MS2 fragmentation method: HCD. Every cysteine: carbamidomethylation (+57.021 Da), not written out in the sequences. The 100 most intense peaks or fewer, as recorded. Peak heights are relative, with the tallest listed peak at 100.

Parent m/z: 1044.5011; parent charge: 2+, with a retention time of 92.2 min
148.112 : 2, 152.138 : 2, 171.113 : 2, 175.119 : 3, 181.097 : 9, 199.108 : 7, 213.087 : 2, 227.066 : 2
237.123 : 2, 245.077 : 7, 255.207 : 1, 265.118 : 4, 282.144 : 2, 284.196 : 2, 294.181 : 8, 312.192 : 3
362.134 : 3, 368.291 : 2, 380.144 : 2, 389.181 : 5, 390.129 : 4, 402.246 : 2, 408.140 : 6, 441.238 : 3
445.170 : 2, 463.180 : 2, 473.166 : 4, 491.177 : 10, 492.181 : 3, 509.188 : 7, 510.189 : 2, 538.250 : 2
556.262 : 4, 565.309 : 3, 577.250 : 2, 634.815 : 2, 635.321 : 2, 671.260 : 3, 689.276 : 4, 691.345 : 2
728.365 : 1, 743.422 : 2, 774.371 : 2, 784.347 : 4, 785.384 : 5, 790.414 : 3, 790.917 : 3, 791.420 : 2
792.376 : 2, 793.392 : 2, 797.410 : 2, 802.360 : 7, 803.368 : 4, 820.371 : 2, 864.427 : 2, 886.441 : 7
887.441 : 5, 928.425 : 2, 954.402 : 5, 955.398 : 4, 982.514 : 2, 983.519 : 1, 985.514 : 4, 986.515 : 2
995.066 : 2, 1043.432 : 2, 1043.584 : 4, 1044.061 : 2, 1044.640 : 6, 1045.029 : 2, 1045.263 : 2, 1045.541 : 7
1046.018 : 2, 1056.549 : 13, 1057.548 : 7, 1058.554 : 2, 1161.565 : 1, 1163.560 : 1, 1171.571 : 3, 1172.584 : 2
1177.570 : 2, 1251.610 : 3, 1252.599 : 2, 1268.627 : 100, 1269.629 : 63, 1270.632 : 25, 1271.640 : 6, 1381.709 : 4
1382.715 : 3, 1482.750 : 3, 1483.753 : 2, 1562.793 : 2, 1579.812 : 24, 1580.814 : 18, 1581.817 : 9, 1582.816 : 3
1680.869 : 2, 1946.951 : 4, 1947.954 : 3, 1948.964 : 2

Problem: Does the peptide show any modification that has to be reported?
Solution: No modifications to list.

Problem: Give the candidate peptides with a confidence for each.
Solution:
  EDYTPTIPDAVTGYYLNR - 99%

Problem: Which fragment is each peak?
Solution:
- y1, 175.119
- y3, 402.246
- y4, 565.309
- y5, 728.365
- y6, 785.384
- y7, 886.441
- y8, 985.514
- y9, 1056.549
- y10, 1171.571
- y11, 1268.627
- y11^2, 634.815
- y12, 1381.709
- y13, 1482.750
- y14, 1579.812
- y14^2, 790.414
- y15, 1680.869
- b2, 245.077
- b3, 408.140
- b4, 509.188
- b7, 820.371
- y11-17, 1251.610
- y14-17, 1562.793
- b2-18, 227.066
- b3-18, 390.129
- b4-18, 491.177
- b6-18, 689.276
- b7-18, 802.360
- a3, 380.144
- a7, 792.376
- internal AV, 171.113
- internal TP-18, 181.097
- internal TP, 199.108
- internal PD, 213.087
- internal YT-28, 237.123
- internal YT, 265.118
- internal PTI-18, 294.181
- internal PTI, 312.192
- b4-18 M+1, 492.181
- b4 M+1, 510.189
- y11^2 M+1, 635.321
- y14^2 M+1, 790.917
- y14^2 M+2, 791.420
- b7-18 M+1, 803.368
- y7 M+1, 887.441
- y8 M+1, 986.515
- y9 M+1, 1057.548
- y9 M+2, 1058.554
- y10 M+1, 1172.584
- y11 M+1, 1269.629
- y11 M+2, 1270.632
- y11 M+3, 1271.640
- y12 M+1, 1382.715
- y13 M+1, 1483.753
- y14 M+1, 1580.814
- y14 M+2, 1581.817
- y14 M+3, 1582.816

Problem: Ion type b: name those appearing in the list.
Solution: b2, b3, b4 and b7.